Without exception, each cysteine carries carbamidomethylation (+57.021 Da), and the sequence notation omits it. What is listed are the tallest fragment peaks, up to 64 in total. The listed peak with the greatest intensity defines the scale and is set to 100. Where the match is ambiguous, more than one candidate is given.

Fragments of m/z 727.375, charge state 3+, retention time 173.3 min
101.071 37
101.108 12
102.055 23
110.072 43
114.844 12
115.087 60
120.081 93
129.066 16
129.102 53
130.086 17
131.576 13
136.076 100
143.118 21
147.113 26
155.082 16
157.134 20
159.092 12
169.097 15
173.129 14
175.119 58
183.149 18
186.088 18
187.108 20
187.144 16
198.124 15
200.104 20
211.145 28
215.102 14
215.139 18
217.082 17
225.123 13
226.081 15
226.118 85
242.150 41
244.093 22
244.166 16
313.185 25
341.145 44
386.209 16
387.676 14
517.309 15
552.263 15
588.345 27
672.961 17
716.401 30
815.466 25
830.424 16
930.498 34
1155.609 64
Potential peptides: {"LQAFDGPAPQPQDVQATLQR": 0.90}
Modifications: none | Formula: C95H150N28O31 | Calculated monoisotopic mass: 2179.1022 Da | Intensity explained: 43% | Cleavages seen: 9 of 19 | Species: Bordetella bronchiseptica
Identified fragments: 175.119 y1 | 517.309 y4 | 588.345 y5 | 716.401 y6 | 815.466 y7 | 930.498 y8 | 1155.609 y10 | 242.150 b2 | 313.185 b3 | 225.123 b2-NH3 | 226.118 GPA internal | 341.145 PQD internal | 101.071 imm Q | 120.081 imm F

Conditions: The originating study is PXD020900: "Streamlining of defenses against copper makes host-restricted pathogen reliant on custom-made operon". The sample was obtained from Bordetella bronchiseptica. Experimental condition: material: cells; medium: Stainer-Scholte medium. Proteins were subjected to digestion with trypsin. The spectra were recorded on Q Exactive.